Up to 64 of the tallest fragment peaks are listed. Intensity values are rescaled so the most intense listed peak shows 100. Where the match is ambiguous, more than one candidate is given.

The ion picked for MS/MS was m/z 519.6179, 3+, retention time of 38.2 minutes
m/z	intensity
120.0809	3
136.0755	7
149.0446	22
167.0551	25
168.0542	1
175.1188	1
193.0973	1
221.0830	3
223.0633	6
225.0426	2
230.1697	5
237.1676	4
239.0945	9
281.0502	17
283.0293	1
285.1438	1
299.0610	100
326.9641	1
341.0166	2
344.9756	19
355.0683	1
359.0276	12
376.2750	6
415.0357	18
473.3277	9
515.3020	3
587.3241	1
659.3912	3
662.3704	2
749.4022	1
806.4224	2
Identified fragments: 376.2750 y1 +K[TMT6plex] | 473.3277 y2 +P | 237.1676 y2^2 | 515.3020 b3 +[TMT6plex]-DGL | 662.3704 b4 +F | 749.4022 b5 +S | 806.4224 b6 +G | 120.0809 immonium F | 136.0755 immonium Y | 230.1697 whole tag
Leading candidate: [TMT6plex]-DGLFSGYDPK[TMT6plex]
How sure: high, 90%
Other contenders: none found
Mods: a TMT 6/10/11-plex tag on the N-terminus and a TMT 6/10/11-plex tag on K10
Formula: C66[13C]8H111N13[15N]2O21
Error: +2.0 ppm
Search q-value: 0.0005
From protein: Formate dehydrogenase-N subunit alpha (fdnG, A0ABX6NIA5)
Location: 312-321
Order not shown by the fragments: D1-L3, Y7-D8

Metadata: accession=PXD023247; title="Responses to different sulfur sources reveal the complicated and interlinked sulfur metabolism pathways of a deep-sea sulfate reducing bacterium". Species: Oceanidesulfovibrio marinus. Conditions of this sample: run type: fraction series; strain: CS1; material: cells. Protease for the digest: trypsin. These are HCD spectra acquired on Q Exactive Plus.